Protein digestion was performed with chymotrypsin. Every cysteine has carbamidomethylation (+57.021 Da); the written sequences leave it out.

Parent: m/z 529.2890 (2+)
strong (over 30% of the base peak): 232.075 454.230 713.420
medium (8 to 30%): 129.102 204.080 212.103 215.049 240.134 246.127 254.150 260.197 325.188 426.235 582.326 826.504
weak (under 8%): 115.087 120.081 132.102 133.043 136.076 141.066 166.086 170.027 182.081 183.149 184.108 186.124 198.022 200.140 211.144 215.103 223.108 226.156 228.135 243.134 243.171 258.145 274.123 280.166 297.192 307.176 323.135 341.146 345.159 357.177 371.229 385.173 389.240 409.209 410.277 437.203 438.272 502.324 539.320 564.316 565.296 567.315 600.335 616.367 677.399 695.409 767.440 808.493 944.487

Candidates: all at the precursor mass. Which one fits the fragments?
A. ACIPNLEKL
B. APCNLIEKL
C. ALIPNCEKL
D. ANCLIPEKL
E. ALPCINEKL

A, namely ACIPNLEKL. Matching the b and y ions to the spectrum gives 9 for A, 4 for B, 3 for C, 3 for D and 4 for E.

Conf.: 0.99
Explained peaks:
| m/z | ion |
|---|---|
| 132.102 | y1 |
| 260.197 | y2 |
| 389.240 | y3 |
| 502.324 | y4 |
| 616.367 | y5 |
| 713.420 | y6 |
| 826.504 | y7 |
| 232.075 | b2 |
| 345.159 | b3 |
| 243.171 | y2-17 |
| 371.229 | y3-18 |
| 695.409 | y6-18 |
| 808.493 | y7-18 |
| 204.080 | a2 |
| 183.149 | int IP-28 |
| 184.108 | int PN-28 |
| 200.140 | int NL-28 |
| 211.144 | int IP |
| 212.103 | int PN |
| 228.135 | int NL |
| 240.134 | int EK-18 |
| 243.134 | int LE |
| 246.127 | int CI-28 |
| 258.145 | int EK |
| 274.123 | int CI |
| 325.188 | int IPN |
| 357.177 | int NLE |
| 438.272 | int IPNL |
| 454.230 | int PNLE |
| 582.326 | int PNLEK |
| 133.043 | immonium C(cam) |